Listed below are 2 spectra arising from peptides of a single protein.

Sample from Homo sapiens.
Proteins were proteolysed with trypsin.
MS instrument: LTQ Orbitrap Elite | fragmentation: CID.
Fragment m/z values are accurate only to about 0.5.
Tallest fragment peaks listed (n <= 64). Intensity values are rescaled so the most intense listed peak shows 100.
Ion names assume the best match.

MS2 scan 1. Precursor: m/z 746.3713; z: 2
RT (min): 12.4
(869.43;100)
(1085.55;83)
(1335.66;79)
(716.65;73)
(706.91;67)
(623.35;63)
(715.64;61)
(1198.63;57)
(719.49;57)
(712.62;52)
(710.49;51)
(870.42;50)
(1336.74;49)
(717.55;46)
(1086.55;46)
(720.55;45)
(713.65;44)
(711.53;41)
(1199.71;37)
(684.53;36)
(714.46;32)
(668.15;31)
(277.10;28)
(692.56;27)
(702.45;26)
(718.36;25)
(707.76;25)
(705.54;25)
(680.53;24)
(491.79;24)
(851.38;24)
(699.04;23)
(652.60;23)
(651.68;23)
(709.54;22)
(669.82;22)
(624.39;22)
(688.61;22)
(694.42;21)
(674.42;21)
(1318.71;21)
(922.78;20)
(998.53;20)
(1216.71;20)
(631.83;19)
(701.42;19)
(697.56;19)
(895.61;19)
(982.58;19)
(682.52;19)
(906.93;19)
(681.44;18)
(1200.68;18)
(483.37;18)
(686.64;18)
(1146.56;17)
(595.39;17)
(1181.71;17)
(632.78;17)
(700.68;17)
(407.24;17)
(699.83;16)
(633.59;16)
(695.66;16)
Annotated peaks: 277.10 = b2-NH3, 407.24 = b3, 595.39 = a5, 623.35 = b5, 624.39 = b5 isotope, 680.53 = b6, 869.43 = y8, 870.42 = y8 isotope, 895.61 = b8, 982.58 = b9, 998.53 = y9, 1085.55 = y10, 1086.55 = y10 isotope, 1198.63 = y11, 1199.71 = y11 isotope, 1216.71 = b11, 1335.66 = y12, 1336.74 = y12 isotope
Proposed sequence: RHLSEGTNSYATR
Confidence: near certain, 99%

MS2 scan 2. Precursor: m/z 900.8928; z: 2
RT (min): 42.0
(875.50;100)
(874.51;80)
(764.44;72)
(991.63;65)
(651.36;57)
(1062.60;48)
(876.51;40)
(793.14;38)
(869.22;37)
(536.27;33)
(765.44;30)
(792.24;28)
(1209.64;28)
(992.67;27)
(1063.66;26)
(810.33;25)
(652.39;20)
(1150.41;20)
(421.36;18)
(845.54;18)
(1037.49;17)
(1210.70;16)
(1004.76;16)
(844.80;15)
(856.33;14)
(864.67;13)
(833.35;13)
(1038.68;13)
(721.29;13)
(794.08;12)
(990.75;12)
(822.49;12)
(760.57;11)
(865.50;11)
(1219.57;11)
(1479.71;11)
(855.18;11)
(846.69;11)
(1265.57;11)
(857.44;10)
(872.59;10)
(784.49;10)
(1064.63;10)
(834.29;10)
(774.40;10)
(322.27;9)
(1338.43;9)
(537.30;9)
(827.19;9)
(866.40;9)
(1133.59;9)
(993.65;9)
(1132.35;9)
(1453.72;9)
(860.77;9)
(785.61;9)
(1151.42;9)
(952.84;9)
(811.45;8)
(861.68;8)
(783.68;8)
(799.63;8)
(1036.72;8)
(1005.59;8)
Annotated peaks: 322.27 = y2, 421.36 = y3, 536.27 = y4, 537.30 = y4 isotope, 651.36 = y5, 652.39 = y5 isotope, 721.29 = b6-H2O, 764.44 = y6, 765.44 = y6 isotope, 792.24 = b7-H2O, 793.14 = y13++, 810.33 = b7, 811.45 = b7 isotope, 875.50 = y7-NH3, 876.51 = y7-NH3 isotope, 991.63 = y8, 992.67 = y8 isotope, 1037.49 = b9, 1038.68 = b9 isotope, 1062.60 = y9, 1063.66 = y9 isotope, 1133.59 = b10-NH3, 1150.41 = b10, 1151.42 = b10 isotope, 1209.64 = y10, 1210.70 = y10 isotope, 1265.57 = b11, 1453.72 = y12, 1479.71 = b13
Proposed sequence: SEMDEM(ox)AVQLDDVFR
Confidence: near certain, 98%

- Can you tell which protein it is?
  MORC family CW-type zinc finger protein 3 (MORC3, Q14149).

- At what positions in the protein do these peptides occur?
  RHLSEGTNSYATR (511-523), SEMDEMAVQLDDVFR (807-821).

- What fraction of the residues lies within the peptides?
  covered=28; length=939 residues; coverage=3%